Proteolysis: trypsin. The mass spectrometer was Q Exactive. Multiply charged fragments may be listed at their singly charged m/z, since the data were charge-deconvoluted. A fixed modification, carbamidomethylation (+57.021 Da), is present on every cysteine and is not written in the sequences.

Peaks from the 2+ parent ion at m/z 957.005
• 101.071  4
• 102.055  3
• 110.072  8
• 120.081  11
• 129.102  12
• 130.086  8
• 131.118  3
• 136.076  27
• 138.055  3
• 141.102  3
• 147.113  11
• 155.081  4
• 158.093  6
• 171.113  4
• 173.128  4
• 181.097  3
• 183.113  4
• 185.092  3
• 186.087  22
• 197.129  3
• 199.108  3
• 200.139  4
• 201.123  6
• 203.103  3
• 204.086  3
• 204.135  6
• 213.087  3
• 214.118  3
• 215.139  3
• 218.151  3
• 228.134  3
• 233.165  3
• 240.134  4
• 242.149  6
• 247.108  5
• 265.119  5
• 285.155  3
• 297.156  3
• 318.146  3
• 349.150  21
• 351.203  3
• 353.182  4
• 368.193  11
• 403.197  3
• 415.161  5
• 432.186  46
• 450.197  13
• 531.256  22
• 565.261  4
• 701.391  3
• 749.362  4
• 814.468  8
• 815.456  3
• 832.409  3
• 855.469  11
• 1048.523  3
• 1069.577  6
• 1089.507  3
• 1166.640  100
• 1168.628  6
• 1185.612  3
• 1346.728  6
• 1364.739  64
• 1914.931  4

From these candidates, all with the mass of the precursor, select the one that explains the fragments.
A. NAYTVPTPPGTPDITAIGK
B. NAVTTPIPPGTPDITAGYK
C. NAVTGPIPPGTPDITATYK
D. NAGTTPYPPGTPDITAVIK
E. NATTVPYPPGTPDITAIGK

NAYTVPTPPGTPDITAIGK, candidate A. Series b and y, matched ions: 9 for A, 3 for B, 3 for C, 2 for D and 6 for E.

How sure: almost certain
Explained peaks: y12 at 1166.640; y14 at 1364.739; b4-H2O at 432.186; imm(Y) at 136.076; b2 at 186.087; b5-H2O at 531.256; b3 at 349.150; b4 at 450.197; y1-H2O at 129.102; y1 at 147.113; y1-NH3 at 130.086; y8 at 814.468; a2 at 158.093; int(TV) at 201.123; int(AIG) at 242.149; y11 at 1069.577; y14-H2O at 1346.728; y2 at 204.135; int(YT-H2O) at 247.108; int(YT) at 265.119; int(TV-H2O) at 183.113; int(TPPG) at 353.182; int(IG) at 171.113; int(PG) at 155.081; int(TV-CO) at 173.128; int(PPGTPD) at 565.261; int(VP) at 197.129; int(PT) at 199.108; int(IT) at 215.139; int(PT-H2O) at 181.097; int(PD) at 213.087; int(PD-CO) at 185.092